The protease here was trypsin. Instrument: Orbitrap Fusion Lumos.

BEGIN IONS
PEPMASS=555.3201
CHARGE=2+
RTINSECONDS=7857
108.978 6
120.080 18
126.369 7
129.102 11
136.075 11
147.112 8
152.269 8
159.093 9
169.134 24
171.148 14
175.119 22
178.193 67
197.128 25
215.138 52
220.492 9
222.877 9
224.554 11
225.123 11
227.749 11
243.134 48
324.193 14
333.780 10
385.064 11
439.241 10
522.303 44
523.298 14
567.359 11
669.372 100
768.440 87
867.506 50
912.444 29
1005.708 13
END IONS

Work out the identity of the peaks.
669.372 -> y5; 768.440 -> y6; 215.138 -> a2; 867.506 -> y7; 243.134 -> b2; 522.303 -> y4; 175.119 -> y1; 120.080 -> immonium F; 324.193 -> b3-H2O; 225.123 -> b2-H2O

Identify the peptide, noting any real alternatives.
ELVVFFSLR
Confidence: 99%